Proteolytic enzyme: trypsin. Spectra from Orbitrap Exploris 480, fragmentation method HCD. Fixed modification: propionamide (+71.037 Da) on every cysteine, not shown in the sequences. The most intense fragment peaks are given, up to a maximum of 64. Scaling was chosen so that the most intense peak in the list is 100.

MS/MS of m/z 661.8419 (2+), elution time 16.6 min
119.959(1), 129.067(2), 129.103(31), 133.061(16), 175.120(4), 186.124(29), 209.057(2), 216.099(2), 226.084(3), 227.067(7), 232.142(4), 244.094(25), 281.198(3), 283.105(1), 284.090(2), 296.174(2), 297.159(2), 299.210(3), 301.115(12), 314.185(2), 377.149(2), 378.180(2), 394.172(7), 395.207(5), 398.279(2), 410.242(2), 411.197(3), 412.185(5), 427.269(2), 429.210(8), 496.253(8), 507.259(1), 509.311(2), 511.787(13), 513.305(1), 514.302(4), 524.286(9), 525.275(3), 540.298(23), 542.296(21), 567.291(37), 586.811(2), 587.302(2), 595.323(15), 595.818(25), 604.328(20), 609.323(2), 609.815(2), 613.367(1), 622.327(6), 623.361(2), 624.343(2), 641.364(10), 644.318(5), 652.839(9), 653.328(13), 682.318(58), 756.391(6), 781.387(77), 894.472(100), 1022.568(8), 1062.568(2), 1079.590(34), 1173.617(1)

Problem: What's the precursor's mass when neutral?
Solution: Mass (neutral) 1321.669 Da, computed as (m/z − 1.00728) × 2.

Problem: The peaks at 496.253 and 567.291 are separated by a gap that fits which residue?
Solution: The step is 71.038; alanine (A) has residue mass 71.037 and matches it.

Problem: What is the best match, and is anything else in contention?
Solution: DQGKLVDATYGR
Conf.: near certain
Other contenders: none in contention

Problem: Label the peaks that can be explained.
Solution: 175.120 = y1, 186.124 = int. GK, 216.099 = a2, 226.084 = b2-18, 227.067 = b2-17, 232.142 = y2, 244.094 = b2, 283.105 = b3-18, 284.090 = b3-17, 299.210 = int. GKL, 301.115 = b3, 314.185 = int. QGK, 378.180 = y3-17, 395.207 = y3, 398.279 = int. GKLV, 411.197 = b4-18, 412.185 = b4-17, 427.269 = int. QGKL, 429.210 = b4, 496.253 = y4, 511.787 = y9^2+, 514.302 = a5, 524.286 = b5-18, 540.298 = y10^2+, 542.296 = b5, 567.291 = y5, 595.323 = y11-18^2+, 595.818 = y11-17^2+, 604.328 = y11^2+, 613.367 = a6, 624.343 = b6-17, 641.364 = b6, 652.839 = precursor-18^2+, 653.328 = precursor-17^2+, 682.318 = y6, 756.391 = b7, 781.387 = y7, 894.472 = y8, 1022.568 = y9, 1062.568 = y10-17, 1079.590 = y10

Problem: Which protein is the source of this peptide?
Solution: Putative regulatory protein SAMN02745219_00477 (SAMN02745219_00477, A0A1M6BQF0, Desulfofundulus thermosubterraneus), residues 39 to 50.